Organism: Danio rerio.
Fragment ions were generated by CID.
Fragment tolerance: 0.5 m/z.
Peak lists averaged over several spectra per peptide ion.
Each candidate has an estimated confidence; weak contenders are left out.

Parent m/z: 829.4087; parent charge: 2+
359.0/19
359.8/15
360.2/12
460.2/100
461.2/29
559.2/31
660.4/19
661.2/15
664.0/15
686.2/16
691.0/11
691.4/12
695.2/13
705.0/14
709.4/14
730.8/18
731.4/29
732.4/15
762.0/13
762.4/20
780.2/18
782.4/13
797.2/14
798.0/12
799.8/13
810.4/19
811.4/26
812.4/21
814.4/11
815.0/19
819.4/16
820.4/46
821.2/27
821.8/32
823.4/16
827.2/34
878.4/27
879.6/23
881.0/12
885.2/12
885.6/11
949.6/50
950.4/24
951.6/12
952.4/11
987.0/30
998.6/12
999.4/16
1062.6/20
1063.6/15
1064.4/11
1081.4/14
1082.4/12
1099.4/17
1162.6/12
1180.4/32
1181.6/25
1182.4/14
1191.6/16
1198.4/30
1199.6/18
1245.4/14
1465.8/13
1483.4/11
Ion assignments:
359.0,y3
460.2,y4
559.2,y5
660.4,y6
731.4,y7
878.4,y8
949.6,y9
1062.6,y10
1191.6,y11
709.4,b6
780.2,b7
1099.4,b10
1198.4,b11
762.4,b7-H2O
1081.4,b10-H2O
1180.4,b11-H2O
820.4,parent-H2O 2+
461.2,y4 isotope
732.4,y7 isotope
950.4,y9 isotope
1063.6,y10 isotope
1082.4,b10-H2O isotope
1181.6,b11-H2O isotope
1199.6,b11 isotope
Sequence: YSSEEIAM(ox)ATVTALR (99%)
Modified residues: oxidation on M8; Monoisotopic mass: 1656.8029 Da; Explained intensity: 50%; Cleavages seen: 9 of 14; From protein: Fructose-bisphosphate aldolase C-B (aldocb, Q8JH70); Position in protein: 244-258; Species: Danio rerio; Order not fixed by the main ion series: Y1-E4, A13-R15